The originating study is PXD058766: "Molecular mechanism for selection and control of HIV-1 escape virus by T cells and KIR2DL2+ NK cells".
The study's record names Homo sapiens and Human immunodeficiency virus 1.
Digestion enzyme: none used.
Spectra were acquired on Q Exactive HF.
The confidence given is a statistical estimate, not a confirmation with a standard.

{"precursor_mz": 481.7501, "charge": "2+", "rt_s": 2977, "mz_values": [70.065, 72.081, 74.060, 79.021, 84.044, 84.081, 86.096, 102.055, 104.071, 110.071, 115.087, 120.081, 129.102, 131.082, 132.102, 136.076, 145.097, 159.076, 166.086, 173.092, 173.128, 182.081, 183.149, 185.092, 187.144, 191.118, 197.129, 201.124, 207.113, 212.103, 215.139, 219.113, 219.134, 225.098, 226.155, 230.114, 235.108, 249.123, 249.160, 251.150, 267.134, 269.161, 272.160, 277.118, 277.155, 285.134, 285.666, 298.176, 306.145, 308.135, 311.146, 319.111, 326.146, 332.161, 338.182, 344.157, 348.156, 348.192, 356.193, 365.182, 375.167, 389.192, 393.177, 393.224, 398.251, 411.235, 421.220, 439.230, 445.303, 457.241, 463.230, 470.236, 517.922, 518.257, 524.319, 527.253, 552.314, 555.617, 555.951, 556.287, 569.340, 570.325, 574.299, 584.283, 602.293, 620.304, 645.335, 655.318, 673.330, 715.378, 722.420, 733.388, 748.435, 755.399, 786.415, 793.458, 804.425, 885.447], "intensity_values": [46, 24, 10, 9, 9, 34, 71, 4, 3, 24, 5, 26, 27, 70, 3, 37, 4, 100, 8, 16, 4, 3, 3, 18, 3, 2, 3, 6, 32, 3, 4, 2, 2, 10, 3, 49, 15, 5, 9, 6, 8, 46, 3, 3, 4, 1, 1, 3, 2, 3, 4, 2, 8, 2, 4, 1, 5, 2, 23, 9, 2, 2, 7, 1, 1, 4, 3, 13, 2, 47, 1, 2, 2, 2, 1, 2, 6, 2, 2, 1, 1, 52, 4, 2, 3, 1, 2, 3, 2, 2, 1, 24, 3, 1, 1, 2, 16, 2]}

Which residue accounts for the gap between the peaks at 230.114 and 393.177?
They sit 163.063 apart, and that matches tyrosine (Y) (residue mass 163.063).

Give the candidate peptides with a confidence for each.
- SAAYITSHL, probability 99%

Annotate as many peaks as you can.
159.076 [b2], 86.096 [imm L/I], 131.082 [a2], 570.325 [y5], 230.114 [b3], 457.241 [y4], 269.161 [y2], 136.076 [imm Y], 207.113 [AY-CO internal], 733.388 [y6], 110.071 [imm H], 356.193 [y3], 804.425 [y7], 235.108 [AY internal], 439.230 [y4-H2O], 225.098 [SH internal], 74.060 [imm T], 249.160 [YI-CO internal], 365.182 [a4], 326.146 [TSH internal], 393.177 [b4], 552.314 [y5-H2O], 251.150 [y2-H2O], 338.182 [y3-H2O], 277.155 [YI internal], 215.139 [IT internal], 132.102 [y1], 308.135 [TSH-H2O internal], 187.144 [IT-CO internal], 197.129 [IT-H2O internal], 212.103 [b3-H2O], 306.145 [AAY internal], 348.192 [AYI internal], 715.378 [y6-H2O], 375.167 [b4-H2O], 285.666 [y5++], 786.415 [y7-H2O]

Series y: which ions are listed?
y1, y2, y3, y4, y5, y6 and y7.

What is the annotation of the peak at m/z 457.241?
m/z 457.241 is labelled y4, which refers to the last 4 residues (TSHL), charge 1+.